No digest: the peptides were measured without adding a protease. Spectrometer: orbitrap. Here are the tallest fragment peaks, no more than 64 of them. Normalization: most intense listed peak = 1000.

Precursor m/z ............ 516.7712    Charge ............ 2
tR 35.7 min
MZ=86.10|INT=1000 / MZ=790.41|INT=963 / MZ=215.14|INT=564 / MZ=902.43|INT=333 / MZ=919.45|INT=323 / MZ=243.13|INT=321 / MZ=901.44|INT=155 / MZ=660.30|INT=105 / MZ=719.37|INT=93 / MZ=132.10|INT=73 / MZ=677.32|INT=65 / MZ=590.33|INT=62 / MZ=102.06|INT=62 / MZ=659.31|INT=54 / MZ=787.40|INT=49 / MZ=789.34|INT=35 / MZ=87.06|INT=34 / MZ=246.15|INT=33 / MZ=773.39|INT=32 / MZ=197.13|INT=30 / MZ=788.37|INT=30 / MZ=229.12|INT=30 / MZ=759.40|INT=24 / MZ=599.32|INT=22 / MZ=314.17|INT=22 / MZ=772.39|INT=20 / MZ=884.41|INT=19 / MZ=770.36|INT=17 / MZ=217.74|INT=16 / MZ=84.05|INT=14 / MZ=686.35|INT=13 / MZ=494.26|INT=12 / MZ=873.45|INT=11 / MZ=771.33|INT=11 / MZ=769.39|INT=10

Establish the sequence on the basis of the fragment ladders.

A precursor at m/z 516.7712 with charge 2+ means a neutral mass of 1031.528 Da.

Series: y; read from: C-terminus; start: water plus a proton (19.018):
y1 132.10: +113.08 = L/I
y2 246.15: +114.05 = N
y? 590.33: +344.18 = an open gap
y? 719.37: +129.04 = E
y? 790.41: +71.04 = A
y? 919.45: +129.04 = E
What remains between the final y ion and the whole peptide (MH+)? 113.09 = L/I

b series, N-terminal residue first, counted from a proton (1.007):
b2 243.13: +242.12 = a gap (could be E + L/I, or K + N, in either order)
b3 314.17: +71.04 = A
b5 599.32: +285.15 = a gap (could be E + R, or V + W, in either order)
b6 686.35: +87.03 = S
b7 787.40: +101.05 = T
b8 901.44: +114.04 = N
Last b ion to whole peptide (MH+, less water): 113.08 = L/I

b 599.32 plus y 590.33 differs from the neutral mass plus two protons by 156.11 = R

The matching peptide is LEAERSTNI; 1031.525 Da is its calculated mass. The steps do not tell L from I, so the letters chosen there are not shown by the ladders.

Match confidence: confident, 99%
Assignments:
86.10 → L/I immonium
790.41 → y7
215.14 → a2
902.43 → y8-NH3
919.45 → y8
243.13 → b2
901.44 → b8
719.37 → y6
132.10 → y1
590.33 → y5
102.06 → E immonium
787.40 → b7
87.06 → N immonium
246.15 → y2
773.39 → y7-NH3
229.12 → y2-NH3
759.40 → a7
599.32 → b5
314.17 → b3
772.39 → y7-H2O
884.41 → b8-NH3
84.05 → E-H2O immonium
686.35 → b6
769.39 → b7-H2O